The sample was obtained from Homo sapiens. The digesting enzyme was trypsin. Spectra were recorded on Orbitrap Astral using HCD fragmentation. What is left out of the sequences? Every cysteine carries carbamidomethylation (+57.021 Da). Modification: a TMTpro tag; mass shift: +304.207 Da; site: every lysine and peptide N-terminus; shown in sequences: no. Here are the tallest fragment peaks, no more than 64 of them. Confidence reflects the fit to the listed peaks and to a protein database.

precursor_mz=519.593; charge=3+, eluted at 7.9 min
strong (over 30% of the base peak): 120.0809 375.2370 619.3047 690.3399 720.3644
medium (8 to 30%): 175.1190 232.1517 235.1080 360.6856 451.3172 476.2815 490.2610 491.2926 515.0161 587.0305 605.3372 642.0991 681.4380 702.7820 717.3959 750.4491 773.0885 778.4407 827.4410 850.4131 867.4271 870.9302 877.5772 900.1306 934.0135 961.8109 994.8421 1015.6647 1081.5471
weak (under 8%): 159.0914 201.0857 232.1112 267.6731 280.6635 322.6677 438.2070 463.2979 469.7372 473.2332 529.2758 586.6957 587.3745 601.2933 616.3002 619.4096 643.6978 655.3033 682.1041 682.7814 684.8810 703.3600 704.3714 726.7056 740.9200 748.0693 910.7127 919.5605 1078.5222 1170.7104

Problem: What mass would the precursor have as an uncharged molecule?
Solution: 1555.757 Da = 3 × (m/z − 1.00728).

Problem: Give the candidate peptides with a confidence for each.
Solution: {"WNDFAEDSLR": "99%"}

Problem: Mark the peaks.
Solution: 120.0809 is immonium F, 159.0914 is immonium W, 175.1190 is y1, 201.0857 is internal-AE, 375.2370 is y3, 463.2979 is a1, 473.2332 is y4-NH3, 490.2610 is y4, 491.2926 is b1, 601.2933 is y5-H2O, 605.3372 is b2, 619.3047 is y5, 690.3399 is y6, 720.3644 is b3, 850.4131 is b4-NH3, 867.4271 is b4

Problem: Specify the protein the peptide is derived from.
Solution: Dynamin-like GTPase OPA1, mitochondrial (OPA1, O60313), residues 714 to 723.

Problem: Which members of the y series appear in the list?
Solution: y1, y3, y4, y5 and y6.

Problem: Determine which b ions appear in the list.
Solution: b1, b2, b3 and b4.